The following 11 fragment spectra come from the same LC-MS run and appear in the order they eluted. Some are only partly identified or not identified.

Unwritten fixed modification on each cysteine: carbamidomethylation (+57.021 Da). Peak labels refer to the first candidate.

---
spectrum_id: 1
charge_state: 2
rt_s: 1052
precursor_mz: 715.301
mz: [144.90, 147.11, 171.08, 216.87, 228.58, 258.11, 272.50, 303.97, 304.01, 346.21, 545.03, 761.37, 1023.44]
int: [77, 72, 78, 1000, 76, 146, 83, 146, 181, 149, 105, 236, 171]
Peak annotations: 147.11 -> y1, 346.21 -> y3, 761.37 -> y8, 1023.44 -> y10, 171.08 -> b2-H2O, 258.11 -> b3-H2O
Ranked matches:
#1 STSMDM[Oxidation]GEGTAAQK (confidence 90%)

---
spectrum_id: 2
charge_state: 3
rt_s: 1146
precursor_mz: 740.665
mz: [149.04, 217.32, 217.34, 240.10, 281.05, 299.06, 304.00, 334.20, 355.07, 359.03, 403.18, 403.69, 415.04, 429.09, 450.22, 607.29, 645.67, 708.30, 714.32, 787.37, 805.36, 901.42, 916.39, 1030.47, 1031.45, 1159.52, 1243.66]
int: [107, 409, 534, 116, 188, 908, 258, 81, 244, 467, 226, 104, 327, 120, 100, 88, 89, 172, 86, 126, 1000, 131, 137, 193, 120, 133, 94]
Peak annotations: 450.22 -> y4, 708.30 -> y6, 805.36 -> y7, 403.18 -> y7^2, 901.42 -> b8, 1030.47 -> b9, 1159.52 -> b10, 916.39 -> y8-NH3
Ranked matches:
#1 KIEESEANEEQQPEESSEK (confidence 90%)

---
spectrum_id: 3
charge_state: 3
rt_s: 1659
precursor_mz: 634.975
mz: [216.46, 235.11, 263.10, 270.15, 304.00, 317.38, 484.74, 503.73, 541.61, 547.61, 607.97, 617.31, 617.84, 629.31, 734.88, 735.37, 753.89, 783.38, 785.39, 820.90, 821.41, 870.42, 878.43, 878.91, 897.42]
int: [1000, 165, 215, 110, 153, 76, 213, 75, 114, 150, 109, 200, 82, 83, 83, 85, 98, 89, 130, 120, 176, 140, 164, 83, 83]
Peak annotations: 617.84 -> y11^2, 734.88 -> y13^2, 785.39 -> y14^2, 820.90 -> y15^2, 547.61 -> y15^3, 878.43 -> y16^2, 263.10 -> b2, 878.91 -> b16^2, 235.11 -> a2, 629.31 -> precursor-NH3^3
Ranked matches:
#1 FDATSM[Oxidation]HARPDIAAQQK (confidence 90%)

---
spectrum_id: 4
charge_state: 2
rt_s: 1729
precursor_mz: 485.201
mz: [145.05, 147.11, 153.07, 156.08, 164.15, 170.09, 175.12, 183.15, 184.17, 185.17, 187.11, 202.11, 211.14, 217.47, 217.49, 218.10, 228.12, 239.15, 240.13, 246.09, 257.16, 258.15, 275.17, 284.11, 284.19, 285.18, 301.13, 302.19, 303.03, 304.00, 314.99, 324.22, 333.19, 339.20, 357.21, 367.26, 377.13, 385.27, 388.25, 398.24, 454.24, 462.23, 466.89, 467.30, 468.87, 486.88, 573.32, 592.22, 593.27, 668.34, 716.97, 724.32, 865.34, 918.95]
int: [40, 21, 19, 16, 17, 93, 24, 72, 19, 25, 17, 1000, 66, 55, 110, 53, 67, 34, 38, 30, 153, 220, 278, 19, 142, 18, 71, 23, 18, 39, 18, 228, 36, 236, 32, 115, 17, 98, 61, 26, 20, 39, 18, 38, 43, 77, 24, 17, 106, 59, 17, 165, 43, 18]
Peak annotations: 175.12 -> y1, 333.19 -> y3, 462.23 -> y4, 593.27 -> y5, 724.32 -> y6, 246.09 -> b2, 377.13 -> b3, 218.10 -> a2
Ranked matches:
#1 NMMMESAR (confidence 90%)

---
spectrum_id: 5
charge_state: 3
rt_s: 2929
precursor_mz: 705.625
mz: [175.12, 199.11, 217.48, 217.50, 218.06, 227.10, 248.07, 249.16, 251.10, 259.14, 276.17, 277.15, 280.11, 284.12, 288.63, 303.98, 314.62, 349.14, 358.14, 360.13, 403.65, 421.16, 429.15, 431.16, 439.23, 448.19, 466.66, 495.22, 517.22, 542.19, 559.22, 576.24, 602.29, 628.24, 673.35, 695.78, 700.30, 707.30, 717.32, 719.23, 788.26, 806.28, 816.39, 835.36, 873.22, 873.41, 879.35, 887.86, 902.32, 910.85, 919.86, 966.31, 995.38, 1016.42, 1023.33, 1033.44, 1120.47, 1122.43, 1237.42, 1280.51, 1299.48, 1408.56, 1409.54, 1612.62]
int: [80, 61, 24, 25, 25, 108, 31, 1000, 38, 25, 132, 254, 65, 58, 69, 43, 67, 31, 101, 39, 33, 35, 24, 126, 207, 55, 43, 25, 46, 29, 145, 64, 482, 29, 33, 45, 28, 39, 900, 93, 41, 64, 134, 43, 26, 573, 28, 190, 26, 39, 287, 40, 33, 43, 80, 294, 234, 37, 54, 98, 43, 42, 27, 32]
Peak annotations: 175.12 -> y1, 276.17 -> y2, 439.23 -> y3, 602.29 -> y4, 717.32 -> y5, 816.39 -> y6, 873.41 -> y7, 1033.44 -> y8, 517.22 -> y8^2, 1120.47 -> y9, 1280.51 -> y10, 1408.56 -> y11, 1612.62 -> y13, 919.86 -> y15^2, 277.15 -> b2, 707.30 -> b6, 835.36 -> b7, 1299.48 -> b11, 700.30 -> y5-NH3, 1016.42 -> y8-NH3, 695.78 -> y11-H2O^2, 887.86 -> y15-CH4SO^2, 910.85 -> y15-H2O^2, 249.16 -> a2, 199.11 -> int PE-CO, 218.06 -> int CG, 227.10 -> int PE, 248.07 -> int CS, 284.12 -> int PEG, 431.16 -> int PEGM[Oxidation], 559.22 -> int PEGM[Oxidation]Q
Ranked matches:
#1 YIPEGM[Oxidation]QCSCGVDYYTR (confidence 99%)

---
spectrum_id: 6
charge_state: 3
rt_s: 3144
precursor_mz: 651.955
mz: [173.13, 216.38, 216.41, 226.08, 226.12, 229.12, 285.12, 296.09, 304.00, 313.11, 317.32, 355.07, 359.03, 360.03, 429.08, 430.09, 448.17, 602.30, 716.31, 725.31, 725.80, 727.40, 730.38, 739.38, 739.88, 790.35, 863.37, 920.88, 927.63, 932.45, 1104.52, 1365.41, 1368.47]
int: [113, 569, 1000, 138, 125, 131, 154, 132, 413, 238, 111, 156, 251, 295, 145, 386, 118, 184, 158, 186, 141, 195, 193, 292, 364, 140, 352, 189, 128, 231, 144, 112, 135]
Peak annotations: 932.45 -> y8, 725.31 -> y12^2, 863.37 -> y14^2, 920.88 -> y15^2, 229.12 -> b2, 716.31 -> y12-H2O^2
Ranked matches:
#1 IDFEECDIAADEENRK (confidence 90%)

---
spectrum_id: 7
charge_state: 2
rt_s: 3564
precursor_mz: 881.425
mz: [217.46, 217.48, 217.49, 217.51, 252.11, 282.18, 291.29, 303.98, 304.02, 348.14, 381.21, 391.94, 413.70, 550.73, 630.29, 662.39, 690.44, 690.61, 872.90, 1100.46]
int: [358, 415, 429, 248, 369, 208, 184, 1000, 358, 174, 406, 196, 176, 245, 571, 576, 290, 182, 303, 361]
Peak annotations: 381.21 -> y3, 662.39 -> y6, 252.11 -> b2, 1100.46 -> b10, 550.73 -> b10^2, 348.14 -> b3-H2O, 872.90 -> precursor-NH3^2, 282.18 -> int PAI
Ranked matches:
#1 HNNCMASALTPAIYAK (confidence 60%)

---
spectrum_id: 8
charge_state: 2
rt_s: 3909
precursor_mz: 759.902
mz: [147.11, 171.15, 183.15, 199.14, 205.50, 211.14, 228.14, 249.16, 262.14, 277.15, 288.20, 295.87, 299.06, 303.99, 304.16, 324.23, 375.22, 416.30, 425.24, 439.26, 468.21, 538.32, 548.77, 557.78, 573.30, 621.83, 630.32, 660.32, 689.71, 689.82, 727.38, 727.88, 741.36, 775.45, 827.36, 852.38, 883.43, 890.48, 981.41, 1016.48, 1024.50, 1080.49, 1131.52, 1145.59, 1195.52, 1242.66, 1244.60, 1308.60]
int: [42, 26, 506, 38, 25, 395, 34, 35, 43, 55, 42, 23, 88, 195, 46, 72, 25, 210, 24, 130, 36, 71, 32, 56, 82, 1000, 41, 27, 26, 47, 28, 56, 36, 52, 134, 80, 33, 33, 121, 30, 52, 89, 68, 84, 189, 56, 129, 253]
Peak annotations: 147.11 -> y1, 416.30 -> y3, 775.45 -> y6, 890.48 -> y7, 1145.59 -> y10, 573.30 -> y10^2, 1242.66 -> y11, 621.83 -> y11^2, 277.15 -> b2, 249.16 -> a2, 468.21 -> int PPSAD
Ranked matches:
#1 LYPPSADFPDLRK (confidence 99%)
Probably mixed in: PIIDVENM[Oxidation]TDLDK (2+, m/z 759.87): 211.14 -> b2, 262.14 -> y2, 324.23 -> b3, 375.22 -> y3, 439.26 -> b4, 538.32 -> b5, 852.38 -> y7, 1080.49 -> y9, 1195.52 -> y10, 1308.60 -> y11

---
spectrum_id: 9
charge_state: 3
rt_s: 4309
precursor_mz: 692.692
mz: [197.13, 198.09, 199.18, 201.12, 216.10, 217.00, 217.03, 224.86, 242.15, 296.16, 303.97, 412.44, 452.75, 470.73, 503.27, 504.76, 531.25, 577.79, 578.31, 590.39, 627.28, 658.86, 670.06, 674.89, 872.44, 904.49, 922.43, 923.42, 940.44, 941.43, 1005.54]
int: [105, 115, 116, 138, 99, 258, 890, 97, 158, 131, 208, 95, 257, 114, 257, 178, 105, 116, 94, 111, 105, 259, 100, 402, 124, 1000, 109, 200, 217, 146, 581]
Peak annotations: 904.49 -> y8, 452.75 -> y8^2, 1005.54 -> y9, 503.27 -> y9^2, 242.15 -> b2, 296.16 -> b3-NH3, 940.44 -> b9-H2O, 941.43 -> b9-NH3
Ranked matches:
#1 QLASEDVNTITPTQGFNIK (confidence 60%)

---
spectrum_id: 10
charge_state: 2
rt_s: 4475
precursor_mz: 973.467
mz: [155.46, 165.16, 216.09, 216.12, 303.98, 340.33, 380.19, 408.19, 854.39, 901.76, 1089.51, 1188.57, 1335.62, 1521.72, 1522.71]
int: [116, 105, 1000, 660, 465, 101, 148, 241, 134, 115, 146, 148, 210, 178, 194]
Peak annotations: 1089.51 -> y10, 1188.57 -> y11, 1335.62 -> y12, 1521.72 -> y13, 408.19 -> b5-NH3
Ranked matches:
#1 GGPNVWFVSNIDGTHM[Oxidation]AK (confidence 60%)

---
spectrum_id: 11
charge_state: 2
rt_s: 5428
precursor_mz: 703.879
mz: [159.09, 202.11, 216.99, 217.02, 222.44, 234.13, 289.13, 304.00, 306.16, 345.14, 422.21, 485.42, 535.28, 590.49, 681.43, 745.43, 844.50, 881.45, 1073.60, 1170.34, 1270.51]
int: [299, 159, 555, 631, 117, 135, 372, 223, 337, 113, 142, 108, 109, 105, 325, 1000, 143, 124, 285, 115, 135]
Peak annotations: 422.21 -> y4, 535.28 -> y5, 745.43 -> y7, 844.50 -> y8, 1073.60 -> y11, 681.43 -> y7-CH4SO, 306.16 -> a2, 159.09 -> imm W
Ranked matches:
#1 WFGTAVPLIAM[Oxidation]GK (confidence 90%)

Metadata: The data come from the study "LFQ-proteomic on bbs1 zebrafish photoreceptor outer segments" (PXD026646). Organism of origin: Danio rerio. Sample conditions: material: photoreceptor outer segments (retina); genotype: wild type sibling; time: adult, 5 months; extract: sucrose gradient enriched outer segments. For digestion, trypsin was used. Peptides were fragmented with HCD and the spectra were recorded on Q Exactive HF.